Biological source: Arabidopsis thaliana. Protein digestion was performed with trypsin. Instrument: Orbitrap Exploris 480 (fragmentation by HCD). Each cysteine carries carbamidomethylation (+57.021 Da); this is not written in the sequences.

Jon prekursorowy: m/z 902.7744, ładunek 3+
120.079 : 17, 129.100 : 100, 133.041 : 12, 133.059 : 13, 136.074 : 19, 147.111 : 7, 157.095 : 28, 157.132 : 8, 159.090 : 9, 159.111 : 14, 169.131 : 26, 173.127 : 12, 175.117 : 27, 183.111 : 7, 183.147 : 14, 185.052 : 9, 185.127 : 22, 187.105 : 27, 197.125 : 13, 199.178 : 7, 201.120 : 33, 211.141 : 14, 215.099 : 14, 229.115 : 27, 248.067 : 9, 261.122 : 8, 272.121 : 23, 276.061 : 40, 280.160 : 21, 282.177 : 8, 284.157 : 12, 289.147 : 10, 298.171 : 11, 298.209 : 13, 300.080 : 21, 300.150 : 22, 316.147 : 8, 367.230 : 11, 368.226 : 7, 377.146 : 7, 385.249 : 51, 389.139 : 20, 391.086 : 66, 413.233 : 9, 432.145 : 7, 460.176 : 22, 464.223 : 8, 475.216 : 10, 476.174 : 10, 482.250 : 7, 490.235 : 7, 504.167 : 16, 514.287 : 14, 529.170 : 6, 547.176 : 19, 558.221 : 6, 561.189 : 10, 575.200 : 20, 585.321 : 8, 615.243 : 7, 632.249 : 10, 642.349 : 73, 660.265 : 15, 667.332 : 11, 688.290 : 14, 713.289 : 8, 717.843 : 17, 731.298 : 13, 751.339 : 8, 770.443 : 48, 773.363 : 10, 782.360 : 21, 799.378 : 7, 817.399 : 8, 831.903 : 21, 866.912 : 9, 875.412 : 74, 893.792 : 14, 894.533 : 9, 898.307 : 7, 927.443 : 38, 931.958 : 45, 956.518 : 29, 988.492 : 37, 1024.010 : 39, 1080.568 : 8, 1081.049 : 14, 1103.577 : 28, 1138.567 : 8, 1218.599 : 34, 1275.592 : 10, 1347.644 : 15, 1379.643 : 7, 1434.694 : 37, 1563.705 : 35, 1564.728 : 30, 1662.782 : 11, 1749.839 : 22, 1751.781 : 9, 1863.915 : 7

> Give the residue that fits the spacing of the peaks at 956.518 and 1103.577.
The match is phenylalanine (F): gap 147.059, residue mass 147.068.

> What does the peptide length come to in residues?
Its length is 24 residues.

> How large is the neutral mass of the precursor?
Taking the proton mass 1.00728 off the m/z and then multiplying by 3 gives 2705.301 Da.

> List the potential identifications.
GVDCDIALLSVESEDFWKGAEPLR
Confidence: confident, 99%
Other candidates: none found

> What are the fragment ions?
129.100 a2
875.412 y15++
642.349 y6
391.086 DCD internal
385.249 y3
770.443 y7
931.958 y16++
276.061 DC internal
1024.010 y18++
988.492 y17++
1434.694 y12
1563.705 y13
1218.599 y10
201.120 LS internal
956.518 y8
1103.577 y9
157.095 b2
187.105 SV internal
175.117 y1
229.115 DI internal
272.121 b3
185.127 IA internal
300.150 DIA internal
1749.839 y15
831.903 y14++
782.360 y13++
547.176 b5
120.079 imm. F
717.843 y12++
504.167 DCDI internal
1347.644 y11
660.265 b6
514.287 y4
215.099 VD internal
183.147 PL-CO internal
211.141 PL internal
159.111 SV-CO internal
298.209 IAL internal
731.298 b7
173.127 LS-CO internal
284.157 y5-H2O++
133.041 imm. C(cam)
1662.782 y14
1275.592 y22++
773.363 y13-H2O++
159.090 imm. W
866.912 y15-NH3++
248.067 DC-CO internal
413.233 DIAL internal
585.321 y5
316.147 SVE internal
157.132 IA-CO internal
713.289 b7-H2O
1080.568 y19++
368.226 y3-NH3
183.111 LS-H2O internal
432.145 b4
529.170 b5-H2O

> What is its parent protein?
Protease Do-like 2, chloroplastic (DEGP2, O82261), residues 186 to 209; it is shared, with other genes numbering 1.

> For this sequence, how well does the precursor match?
Calculation gives m/z 902.7742, hence an error of +0.3 ppm.